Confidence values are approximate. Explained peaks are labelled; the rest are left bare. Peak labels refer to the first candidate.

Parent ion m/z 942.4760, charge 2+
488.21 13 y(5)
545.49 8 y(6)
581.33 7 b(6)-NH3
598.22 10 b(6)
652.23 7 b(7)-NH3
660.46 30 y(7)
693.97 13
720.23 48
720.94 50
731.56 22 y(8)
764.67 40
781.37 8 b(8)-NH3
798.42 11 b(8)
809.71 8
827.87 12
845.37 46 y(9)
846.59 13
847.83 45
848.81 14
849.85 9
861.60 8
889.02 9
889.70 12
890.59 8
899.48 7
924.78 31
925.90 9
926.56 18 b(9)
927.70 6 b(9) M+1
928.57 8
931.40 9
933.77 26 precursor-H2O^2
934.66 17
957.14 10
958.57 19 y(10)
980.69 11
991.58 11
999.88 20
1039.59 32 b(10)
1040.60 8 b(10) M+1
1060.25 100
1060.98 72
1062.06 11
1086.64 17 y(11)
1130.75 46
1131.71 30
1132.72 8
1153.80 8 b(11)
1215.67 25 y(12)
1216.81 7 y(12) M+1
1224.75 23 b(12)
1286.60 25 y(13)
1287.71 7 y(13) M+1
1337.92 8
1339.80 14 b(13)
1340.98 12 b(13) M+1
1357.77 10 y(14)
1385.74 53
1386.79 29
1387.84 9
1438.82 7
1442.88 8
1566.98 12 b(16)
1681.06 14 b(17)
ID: NGIELAAEQINAN[Deamidated]GGINGK
ID confidence: 98%
Modified residues: deamidation on N13 | Error: -0.5 ppm | Cleavages seen: 12 of 18 | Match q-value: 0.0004 | Observed mass: 1882.937 Da

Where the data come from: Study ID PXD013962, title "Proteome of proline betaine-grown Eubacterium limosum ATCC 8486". The sample analysed here came from Eubacterium limosum. Sample conditions: strain: ATCC 8486; material: cells; medium: defined medium with 50 mM proline betaine; treatment: growth substrate proline betaine. The peptides come from proteins digested with trypsin. Note that the instrument was Orbitrap Fusion. MS2 resolution: low (0.5 m/z tolerance).